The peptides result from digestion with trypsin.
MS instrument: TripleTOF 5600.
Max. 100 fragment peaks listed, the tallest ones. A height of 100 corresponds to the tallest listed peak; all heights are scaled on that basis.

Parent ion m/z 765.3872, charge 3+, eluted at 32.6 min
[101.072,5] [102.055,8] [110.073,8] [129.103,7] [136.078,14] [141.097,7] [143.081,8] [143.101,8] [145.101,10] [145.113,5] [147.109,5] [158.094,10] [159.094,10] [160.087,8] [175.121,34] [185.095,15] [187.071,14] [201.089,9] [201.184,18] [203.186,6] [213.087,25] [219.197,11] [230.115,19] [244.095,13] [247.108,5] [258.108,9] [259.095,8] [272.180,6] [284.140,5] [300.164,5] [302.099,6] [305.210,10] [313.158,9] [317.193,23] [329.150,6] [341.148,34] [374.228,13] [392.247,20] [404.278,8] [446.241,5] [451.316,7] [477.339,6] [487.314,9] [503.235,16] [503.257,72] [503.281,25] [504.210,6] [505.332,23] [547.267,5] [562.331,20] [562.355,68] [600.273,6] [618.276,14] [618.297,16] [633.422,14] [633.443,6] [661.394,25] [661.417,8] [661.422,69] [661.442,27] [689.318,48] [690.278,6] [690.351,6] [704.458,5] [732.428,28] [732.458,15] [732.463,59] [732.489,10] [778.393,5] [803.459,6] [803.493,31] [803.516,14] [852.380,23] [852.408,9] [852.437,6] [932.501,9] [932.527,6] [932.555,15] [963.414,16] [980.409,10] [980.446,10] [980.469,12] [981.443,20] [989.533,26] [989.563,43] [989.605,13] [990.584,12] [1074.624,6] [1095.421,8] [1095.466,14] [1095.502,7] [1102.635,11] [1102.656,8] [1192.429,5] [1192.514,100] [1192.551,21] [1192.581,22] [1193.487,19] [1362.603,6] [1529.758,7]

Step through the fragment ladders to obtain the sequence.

For precursor m/z 765.3872 and charge 3+: neutral mass 2293.140 Da.

y series, C-terminal end first, starting from the mass of water plus a proton (19.018):
y1 175.121: +156.103 = R
y3 317.193: +142.072 = maybe A + A
y4 446.241: +129.048 = E
y5 503.257: +57.016 = G
y6 618.276: +115.019 = D
y7 689.318: +71.042 = A
y8 852.380: +163.062 = Y
y9 980.446: +128.066 = Q
y10 1095.466: +115.020 = D
y11 1192.514: +97.048 = P
y13 1362.603: +170.089 = a gap that could be A + V, or G + L/I
Whole peptide (MH+) minus the last y ion: 931.54 = a gap, left open

From the N-terminus, the b series, with one proton (1.007) as its origin:
b1 392.247: +391.240 = S with the terminal +304.21
b2 505.332: +113.085 = L/I
b3 562.355: +57.023 = G
b4 661.417: +99.062 = V
b5 732.458: +71.041 = A
b6 803.493: +71.035 = A
b7 932.527: +129.034 = E
b8 989.563: +57.036 = G
b9 1102.635: +113.072 = L/I

Reading, N- to C-terminus: [+304.2054]-SLGVAAEGLPDQYADGE[gap 142.072]R (unresolved stretches are given as masses). Read L as L or I.

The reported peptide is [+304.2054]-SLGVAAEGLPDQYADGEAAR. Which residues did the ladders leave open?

142.072 = AA (calculated 142.074)
The whole peptide comes to 2293.149 Da, against 2293.140 measured.

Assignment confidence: 0.99
What each peak is: 101.07: imm Q, 102.06: imm E, 136.08: imm Y, 143.08: int(AA), 158.09: y1-NH3, 175.12: y1, 187.07: int(EG), 213.09: int(PD), 258.11: int(AEG), 300.16: y3-NH3, 302.10: int(DGE), 305.21: whole tag, 317.19: y3, 341.15: int(PDQ), 392.25: b1, 446.24: y4, 477.34: a2, 487.31: b2-H2O, 503.26: y5, 504.21: int(PDQY), 505.33: b2, 562.36: b3, 600.27: y6-H2O, 618.28: y6, 633.42: a4, 661.42: b4, 689.32: y7, 704.46: a5, 732.46: b5, 803.49: b6, 852.38: y8, 932.53: b7, 963.41: y9-NH3, 980.45: y9, 989.56: b8, 1095.47: y10, 1102.64: b9, 1192.51: y11, 1362.60: y13